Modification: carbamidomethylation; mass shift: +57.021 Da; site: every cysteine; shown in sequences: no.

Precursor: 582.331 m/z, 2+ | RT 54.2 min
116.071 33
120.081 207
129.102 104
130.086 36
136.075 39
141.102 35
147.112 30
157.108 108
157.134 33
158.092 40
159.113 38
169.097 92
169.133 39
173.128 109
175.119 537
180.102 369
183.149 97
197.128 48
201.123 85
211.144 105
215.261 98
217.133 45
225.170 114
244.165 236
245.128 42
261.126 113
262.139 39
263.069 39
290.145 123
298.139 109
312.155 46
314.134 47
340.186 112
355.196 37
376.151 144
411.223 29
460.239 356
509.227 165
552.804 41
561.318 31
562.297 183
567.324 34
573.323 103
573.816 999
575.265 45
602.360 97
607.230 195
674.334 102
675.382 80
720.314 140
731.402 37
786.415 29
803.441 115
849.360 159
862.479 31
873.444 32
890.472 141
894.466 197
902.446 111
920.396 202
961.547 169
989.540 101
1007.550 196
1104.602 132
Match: RIYELQSVR (very likely)
Mods: none
Monoisotopic mass: 1162.6459 Da
Backbone bonds with an ion: 8 of 8
Neutral mass: 1162.647 Da
Order not fixed by the main ion series: none
Peak assignments: 573.816 precursor-NH3^2+; 175.119 y1; 894.466 y7; 1007.550 y8; 562.297 b4; 961.547 a8; 890.472 b7; 803.441 b6; 157.108 y1-H2O; 573.323 precursor-H2O^2+; 989.540 b8; 602.360 y5; 675.382 b5; 158.092 y1-NH3; 136.075 Imm-Y; 731.402 y6; 873.444 b7-NH3; 862.479 a7; 786.415 b6-NH3

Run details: Protease: trypsin. Which instrument? Q Exactive HF.